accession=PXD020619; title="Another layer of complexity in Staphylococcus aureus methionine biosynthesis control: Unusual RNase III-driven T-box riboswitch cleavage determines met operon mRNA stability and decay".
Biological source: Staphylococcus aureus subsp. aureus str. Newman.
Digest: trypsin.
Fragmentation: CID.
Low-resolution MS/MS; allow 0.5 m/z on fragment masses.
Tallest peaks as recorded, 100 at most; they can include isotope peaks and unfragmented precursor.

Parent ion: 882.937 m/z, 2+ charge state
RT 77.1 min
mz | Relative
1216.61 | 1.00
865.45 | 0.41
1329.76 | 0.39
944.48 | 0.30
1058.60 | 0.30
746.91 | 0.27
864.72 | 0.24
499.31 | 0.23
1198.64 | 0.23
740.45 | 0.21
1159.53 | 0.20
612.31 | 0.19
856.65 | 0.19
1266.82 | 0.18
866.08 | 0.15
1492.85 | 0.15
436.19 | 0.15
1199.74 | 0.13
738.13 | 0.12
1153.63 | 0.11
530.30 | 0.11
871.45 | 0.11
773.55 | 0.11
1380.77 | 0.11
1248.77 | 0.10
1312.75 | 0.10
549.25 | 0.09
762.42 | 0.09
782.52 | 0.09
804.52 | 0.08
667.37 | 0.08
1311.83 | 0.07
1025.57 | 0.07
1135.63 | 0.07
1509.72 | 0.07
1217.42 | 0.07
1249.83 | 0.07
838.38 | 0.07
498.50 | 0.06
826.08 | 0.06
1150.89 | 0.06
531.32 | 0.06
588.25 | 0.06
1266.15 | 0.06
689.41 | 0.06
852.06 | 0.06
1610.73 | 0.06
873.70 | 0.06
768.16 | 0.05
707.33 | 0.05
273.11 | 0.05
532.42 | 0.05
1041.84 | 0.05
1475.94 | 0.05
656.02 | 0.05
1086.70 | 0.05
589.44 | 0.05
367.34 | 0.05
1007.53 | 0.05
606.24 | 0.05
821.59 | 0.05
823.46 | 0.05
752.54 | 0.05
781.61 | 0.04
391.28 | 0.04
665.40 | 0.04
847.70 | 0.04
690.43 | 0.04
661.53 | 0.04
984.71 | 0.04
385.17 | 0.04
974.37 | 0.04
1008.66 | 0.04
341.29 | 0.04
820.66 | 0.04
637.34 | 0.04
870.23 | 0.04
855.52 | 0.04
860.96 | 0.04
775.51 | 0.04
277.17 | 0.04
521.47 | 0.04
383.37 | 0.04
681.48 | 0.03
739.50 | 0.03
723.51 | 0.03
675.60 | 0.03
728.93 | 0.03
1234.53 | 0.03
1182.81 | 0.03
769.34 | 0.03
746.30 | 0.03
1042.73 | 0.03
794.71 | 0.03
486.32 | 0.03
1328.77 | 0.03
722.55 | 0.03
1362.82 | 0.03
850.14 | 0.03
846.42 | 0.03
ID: NSAYLGTNGFQINETK(+8.01)
Assignment confidence: 0.99
Formula: C70[13C]6H117N19[15N]2O27; Explained intensity: 63%; Observed mass: 1763.859 Da
Peak annotations: {"273.11": "b3", "367.34": "y3-H2O", "385.17": "y3", "436.19": "b4", "499.31": "y4", "549.25": "b5", "588.25": "b6-H2O", "606.24": "b6", "612.31": "y5", "689.41": "b7-H2O", "707.33": "b7", "723.51": "y6-NH3", "738.13": "y13-H2O^2+", "740.45": "y6", "746.91": "y13^2+", "773.55": "y14-H2O^2+", "782.52": "y14^2+", "804.52": "b8-NH3", "821.59": "b8", "944.48": "y8", "1007.53": "b10-H2O", "1008.66": "b10-H2O M+1", "1025.57": "b10", "1058.60": "y9", "1135.63": "b11-H2O", "1153.63": "b11", "1159.53": "y10", "1198.64": "y11-H2O", "1199.74": "y11-H2O M+1", "1216.61": "y11", "1217.42": "y11 M+1", "1248.77": "b12-H2O", "1249.83": "b12-H2O M+1", "1266.82": "b12", "1311.83": "y12-H2O", "1312.75": "y12-NH3", "1329.76": "y12", "1362.82": "b13-H2O", "1380.77": "b13", "1492.85": "y13", "1509.72": "b14", "1610.73": "b15"}